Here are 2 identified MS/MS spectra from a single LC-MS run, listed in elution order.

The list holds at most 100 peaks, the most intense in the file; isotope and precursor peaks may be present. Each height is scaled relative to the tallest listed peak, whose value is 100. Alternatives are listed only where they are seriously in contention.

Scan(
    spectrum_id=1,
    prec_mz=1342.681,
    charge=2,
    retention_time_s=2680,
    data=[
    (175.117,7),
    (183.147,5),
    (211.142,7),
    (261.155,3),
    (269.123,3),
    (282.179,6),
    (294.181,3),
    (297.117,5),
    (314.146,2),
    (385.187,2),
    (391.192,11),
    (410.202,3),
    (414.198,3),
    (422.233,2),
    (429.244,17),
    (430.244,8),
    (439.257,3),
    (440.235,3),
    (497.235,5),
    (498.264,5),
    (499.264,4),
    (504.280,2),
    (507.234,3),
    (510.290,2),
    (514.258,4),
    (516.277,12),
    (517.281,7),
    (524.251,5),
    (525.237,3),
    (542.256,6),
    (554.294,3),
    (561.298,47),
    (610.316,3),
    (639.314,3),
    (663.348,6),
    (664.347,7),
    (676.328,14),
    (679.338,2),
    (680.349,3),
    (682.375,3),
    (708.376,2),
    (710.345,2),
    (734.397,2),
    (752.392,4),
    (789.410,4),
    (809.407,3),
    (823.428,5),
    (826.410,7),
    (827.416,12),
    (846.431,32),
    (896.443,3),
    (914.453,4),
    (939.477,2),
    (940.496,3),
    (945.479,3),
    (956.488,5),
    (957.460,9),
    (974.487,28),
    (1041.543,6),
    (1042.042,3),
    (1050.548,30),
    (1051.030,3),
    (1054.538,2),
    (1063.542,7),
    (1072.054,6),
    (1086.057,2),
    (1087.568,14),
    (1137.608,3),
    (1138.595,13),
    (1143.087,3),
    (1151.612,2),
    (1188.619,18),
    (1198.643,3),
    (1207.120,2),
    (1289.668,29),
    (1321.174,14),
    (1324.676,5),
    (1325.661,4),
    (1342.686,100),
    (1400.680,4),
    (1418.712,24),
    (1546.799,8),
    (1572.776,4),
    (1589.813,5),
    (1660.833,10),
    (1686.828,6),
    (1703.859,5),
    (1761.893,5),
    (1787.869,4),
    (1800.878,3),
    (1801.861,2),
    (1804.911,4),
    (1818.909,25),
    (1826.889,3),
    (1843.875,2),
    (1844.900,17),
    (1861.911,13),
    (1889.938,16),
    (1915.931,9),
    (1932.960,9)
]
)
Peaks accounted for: 175.117 is y1, 391.192 is y3, 504.280 is y4, 561.298 is y5, 676.328 is y6, 789.410 is y7, 846.431 is y8, 974.487 is y9, 1087.568 is y10, 1188.619 is y11, 1289.668 is y12, 1418.712 is y13, 1589.813 is y14, 1703.859 is y15, 1804.911 is y16, 1861.911 is y17, 1932.960 is y18, 1072.054 is y20++, 414.198 is b4, 542.256 is b6, 639.314 is b7, 752.392 is b8, 823.428 is b9, 956.488 is y9-H2O, 957.460 is y9-NH3, 1572.776 is y14-NH3, 1686.828 is y15-NH3, 1787.869 is y16-NH3, 1844.900 is y17-NH3, 1915.931 is y18-NH3, 1063.542 is y20-NH3++, 524.251 is b6-H2O, 939.477 is b19-H2O++, 514.258 is a6, 1342.686 is precursor++, 183.147 is PL-CO internal, 211.142 is PL internal, 282.179 is APL internal, 314.146 is QGGA internal, 554.294 is PLAGTN internal
Peptide call: LDQGGAPLAGTNK(carb)ETTIQGLDGLSER (fairly confident)
Mods: carbamylation on K13
From protein: Fructose-bisphosphate aldolase B (Aldob, Q91Y97)
Measured neutral mass: 2683.347 Da

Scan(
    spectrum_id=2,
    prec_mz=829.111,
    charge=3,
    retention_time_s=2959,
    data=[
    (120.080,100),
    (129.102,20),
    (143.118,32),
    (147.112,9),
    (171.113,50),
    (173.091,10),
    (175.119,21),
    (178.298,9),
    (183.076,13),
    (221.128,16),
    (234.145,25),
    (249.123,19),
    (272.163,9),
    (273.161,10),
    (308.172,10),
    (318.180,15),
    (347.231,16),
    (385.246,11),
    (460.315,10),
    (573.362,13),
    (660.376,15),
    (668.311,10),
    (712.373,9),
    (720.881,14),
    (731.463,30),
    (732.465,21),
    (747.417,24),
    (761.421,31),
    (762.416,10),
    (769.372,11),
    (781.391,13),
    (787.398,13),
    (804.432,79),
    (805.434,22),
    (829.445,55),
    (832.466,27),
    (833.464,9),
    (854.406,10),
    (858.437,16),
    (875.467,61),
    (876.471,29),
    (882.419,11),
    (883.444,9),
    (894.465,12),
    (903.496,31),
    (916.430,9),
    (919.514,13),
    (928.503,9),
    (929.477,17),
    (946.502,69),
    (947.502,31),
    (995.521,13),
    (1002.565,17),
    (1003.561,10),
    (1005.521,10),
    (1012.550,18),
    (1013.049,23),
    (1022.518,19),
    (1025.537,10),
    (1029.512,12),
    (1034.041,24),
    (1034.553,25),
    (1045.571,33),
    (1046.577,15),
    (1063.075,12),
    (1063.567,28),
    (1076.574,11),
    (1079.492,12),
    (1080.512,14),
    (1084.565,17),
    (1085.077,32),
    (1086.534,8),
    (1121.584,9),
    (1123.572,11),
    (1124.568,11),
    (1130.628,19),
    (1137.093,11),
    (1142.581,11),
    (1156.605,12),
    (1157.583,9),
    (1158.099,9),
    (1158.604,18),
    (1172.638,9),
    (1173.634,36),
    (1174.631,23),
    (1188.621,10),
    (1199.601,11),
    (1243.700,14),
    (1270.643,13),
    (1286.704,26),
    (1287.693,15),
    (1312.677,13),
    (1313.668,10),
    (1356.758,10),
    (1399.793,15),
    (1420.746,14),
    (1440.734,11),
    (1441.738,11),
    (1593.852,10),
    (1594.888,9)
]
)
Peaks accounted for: 175.119 is y1, 660.376 is y5, 747.417 is y6, 804.432 is y7, 875.467 is y8, 946.502 is y9, 1045.571 is y10, 1173.634 is y11, 1286.704 is y12, 1399.793 is y13, 1593.852 is y15, 1005.521 is y19++, 1034.041 is y20++, 1084.565 is y21++, 1158.099 is y22++, 171.113 is b2, 318.180 is b3, 1086.534 is b11, 1199.601 is b12, 1312.677 is b13, 1440.734 is b14, 720.881 is b14++, 787.398 is y7-NH3, 858.437 is y8-NH3, 928.503 is y9-H2O, 929.477 is y9-NH3, 1156.605 is y11-NH3, 1025.537 is y20-NH3++, 712.373 is b14-NH3++, 761.421 is b15-H2O++, 143.118 is a2, 221.128 is FT-CO internal, 249.123 is FT internal, 308.172 is GHL internal, 120.080 is Imm-F, 805.434 is y7 isotope, 876.471 is y8 isotope, 947.502 is y9 isotope, 1046.577 is y10 isotope, 1158.604 is y22++ isotope, 1174.631 is y11 isotope, 1441.738 is b14 isotope
Peptide call: VAFTGSTEVGHLIQVAAGSSNLK(carb)R (fairly confident)
Mods: carbamylation on K23
From protein: Aldehyde dehydrogenase, mitochondrial (Aldh2, P47738)
Measured neutral mass: 2484.311 Da

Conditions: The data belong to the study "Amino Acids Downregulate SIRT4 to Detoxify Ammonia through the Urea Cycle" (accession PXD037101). The sample was obtained from Mus musculus. The study asks how amino acids regulate ammonia removal and shows that SIRT4 removes lysine carbamylation from ornithine transcarbamylase (OTC K307) to inactivate it. These two runs are carbamyl-lysine-enriched peptide analyses of mouse liver, used to screen for carbamylated proteins. Conditions of this sample: material: liver; extract: carbamyl-lysine peptide immunoenrichment. The protease here was trypsin. Fragmentation was carried out by HCD, with Orbitrap Fusion Lumos as the instrument.